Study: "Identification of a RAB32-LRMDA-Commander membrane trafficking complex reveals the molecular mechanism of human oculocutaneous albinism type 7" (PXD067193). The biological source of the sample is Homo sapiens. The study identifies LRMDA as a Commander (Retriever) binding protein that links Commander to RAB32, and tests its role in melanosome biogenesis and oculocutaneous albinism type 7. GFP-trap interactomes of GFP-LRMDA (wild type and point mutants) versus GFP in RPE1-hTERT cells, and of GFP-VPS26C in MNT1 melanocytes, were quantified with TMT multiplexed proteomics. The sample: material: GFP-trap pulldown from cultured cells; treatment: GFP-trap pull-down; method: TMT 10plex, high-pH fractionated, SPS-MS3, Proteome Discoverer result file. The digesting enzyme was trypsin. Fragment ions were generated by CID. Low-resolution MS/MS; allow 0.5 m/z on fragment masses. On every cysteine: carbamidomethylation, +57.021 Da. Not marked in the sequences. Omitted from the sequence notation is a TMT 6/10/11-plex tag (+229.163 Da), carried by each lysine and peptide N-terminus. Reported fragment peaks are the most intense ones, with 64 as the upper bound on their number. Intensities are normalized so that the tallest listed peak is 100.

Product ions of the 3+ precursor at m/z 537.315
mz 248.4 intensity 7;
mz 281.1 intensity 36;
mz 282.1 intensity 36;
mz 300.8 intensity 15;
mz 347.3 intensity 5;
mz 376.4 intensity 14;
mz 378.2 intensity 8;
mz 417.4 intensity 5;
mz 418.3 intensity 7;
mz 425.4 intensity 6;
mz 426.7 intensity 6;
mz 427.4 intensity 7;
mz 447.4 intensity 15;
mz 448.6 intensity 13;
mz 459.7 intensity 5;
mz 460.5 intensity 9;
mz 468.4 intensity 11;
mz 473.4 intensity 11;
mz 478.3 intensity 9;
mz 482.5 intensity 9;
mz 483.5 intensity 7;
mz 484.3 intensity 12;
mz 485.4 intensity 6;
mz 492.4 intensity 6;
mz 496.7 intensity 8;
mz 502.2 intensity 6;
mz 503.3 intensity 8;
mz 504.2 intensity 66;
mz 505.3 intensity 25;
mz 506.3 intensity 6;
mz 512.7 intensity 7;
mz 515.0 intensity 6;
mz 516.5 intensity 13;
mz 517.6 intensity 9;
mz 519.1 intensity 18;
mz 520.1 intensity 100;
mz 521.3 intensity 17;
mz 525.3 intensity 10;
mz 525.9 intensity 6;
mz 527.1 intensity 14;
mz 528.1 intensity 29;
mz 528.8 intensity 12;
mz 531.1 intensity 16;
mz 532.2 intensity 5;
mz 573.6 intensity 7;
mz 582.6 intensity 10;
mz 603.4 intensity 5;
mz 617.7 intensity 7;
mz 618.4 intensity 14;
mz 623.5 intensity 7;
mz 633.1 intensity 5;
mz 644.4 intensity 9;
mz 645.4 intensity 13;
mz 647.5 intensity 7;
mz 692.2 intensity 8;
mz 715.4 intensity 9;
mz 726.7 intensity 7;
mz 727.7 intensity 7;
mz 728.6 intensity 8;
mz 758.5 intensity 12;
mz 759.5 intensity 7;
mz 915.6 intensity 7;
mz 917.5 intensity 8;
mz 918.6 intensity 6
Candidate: SAQELPHIEK
ID confidence: good
Other possibilities: RVDEAYSLAK (speculative)
More than one sequence is compatible with the scan.
Modifications: only the fixed ones | Monoisotopic mass: 1608.9241 Da | Measured neutral mass: 1608.923 Da
Interpreted peaks, assuming the first:
376.4	y1
378.2	y4++
516.5	b3
618.4	y3
645.4	b4
647.5	y9++
758.5	b5
759.5	b5 isotope